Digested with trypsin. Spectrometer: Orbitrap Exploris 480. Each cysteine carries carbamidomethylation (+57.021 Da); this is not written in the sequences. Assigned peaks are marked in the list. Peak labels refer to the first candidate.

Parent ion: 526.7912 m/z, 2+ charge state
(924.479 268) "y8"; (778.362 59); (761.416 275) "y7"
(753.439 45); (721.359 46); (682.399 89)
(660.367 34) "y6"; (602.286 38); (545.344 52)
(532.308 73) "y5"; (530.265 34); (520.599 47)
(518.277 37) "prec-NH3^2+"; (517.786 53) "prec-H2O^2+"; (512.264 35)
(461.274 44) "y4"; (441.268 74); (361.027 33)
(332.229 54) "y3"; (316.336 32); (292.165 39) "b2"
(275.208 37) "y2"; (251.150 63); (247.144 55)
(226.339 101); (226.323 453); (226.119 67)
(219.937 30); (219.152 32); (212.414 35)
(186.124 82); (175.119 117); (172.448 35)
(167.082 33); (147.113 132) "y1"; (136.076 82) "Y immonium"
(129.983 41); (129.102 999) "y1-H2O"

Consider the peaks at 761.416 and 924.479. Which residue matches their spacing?
Between the peaks lies a gap of 163.063, matching tyrosine (Y), for which the residue mass is 163.063.

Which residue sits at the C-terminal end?
K, that is, lysine.

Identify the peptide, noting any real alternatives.
KYTQAEGKK (confidence 99%)

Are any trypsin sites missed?
2 altogether: after K1 and K8.

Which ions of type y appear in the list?
y1, y2, y3, y4, y5, y6, y7 and y8.

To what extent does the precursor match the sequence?
The calculated m/z is 526.7904, so the error is +1.6 ppm.